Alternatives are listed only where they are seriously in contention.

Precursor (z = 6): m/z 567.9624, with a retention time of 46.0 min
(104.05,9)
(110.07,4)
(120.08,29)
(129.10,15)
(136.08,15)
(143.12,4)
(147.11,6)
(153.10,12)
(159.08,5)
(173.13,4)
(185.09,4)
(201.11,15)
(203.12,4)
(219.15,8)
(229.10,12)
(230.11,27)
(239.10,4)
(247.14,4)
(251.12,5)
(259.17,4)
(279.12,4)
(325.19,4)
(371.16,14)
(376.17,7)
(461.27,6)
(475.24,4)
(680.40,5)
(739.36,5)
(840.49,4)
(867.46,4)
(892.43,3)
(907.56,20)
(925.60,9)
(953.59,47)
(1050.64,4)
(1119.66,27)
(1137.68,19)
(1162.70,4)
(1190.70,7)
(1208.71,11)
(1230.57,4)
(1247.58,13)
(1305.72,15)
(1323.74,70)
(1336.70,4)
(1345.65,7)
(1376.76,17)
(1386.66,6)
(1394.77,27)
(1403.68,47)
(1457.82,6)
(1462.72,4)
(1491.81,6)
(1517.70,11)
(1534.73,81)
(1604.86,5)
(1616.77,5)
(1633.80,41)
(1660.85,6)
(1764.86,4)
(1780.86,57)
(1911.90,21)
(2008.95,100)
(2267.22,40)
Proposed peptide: GGAKRVIISAPSADAPMFVMGVNHEKYDNSLK (firm)
PTMs: none
Theoretical neutral mass: 3401.7224 Da
Error: +2.4 ppm
Cleavages seen: 16 of 31
Order not shown by the fragments: G1-A10, G21-V22, N23-E25, Y27-D28, N29-L31
Identified fragments: imm. M at 104.05, imm. H at 110.07, imm. F at 120.08, y1-H2O at 129.10, imm. Y at 136.08, y1 at 147.11, int. SA at 159.08, int. PS at 185.09, int. PM-CO at 201.11, int. FV-CO at 219.15, int. PM at 229.10, int. FV at 247.14, int. MF-CO at 251.12, int. MF at 279.12, int. PSAD at 371.16, int. PMF at 376.17, y4 at 461.27, int. PMFV at 475.24, y6 at 739.36, y7 at 867.46, a10 at 925.60, b10 at 953.59, b11 at 1050.64, b12-H2O at 1119.66, b12 at 1137.68, b13-H2O at 1190.70, b13 at 1208.71, y10-NH3 at 1230.57, y10 at 1247.58, b14-H2O at 1305.72, b14 at 1323.74, b15-H2O at 1376.76, y12-NH3 at 1386.66, b15 at 1394.77, y12 at 1403.68, b28-H2O²⁺ at 1462.72, b16 at 1491.81, y13-NH3 at 1517.70, y13 at 1534.73, b17-H2O at 1604.86, y14-NH3 at 1616.77, y14 at 1633.80, y15 at 1780.86, y16 at 1911.90, y17 at 2008.95

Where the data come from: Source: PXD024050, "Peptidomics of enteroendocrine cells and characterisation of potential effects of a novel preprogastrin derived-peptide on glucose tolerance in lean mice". The sample is from Mus musculus. Proteolytic enzyme: trypsin. Instrument for these spectra: Q Exactive.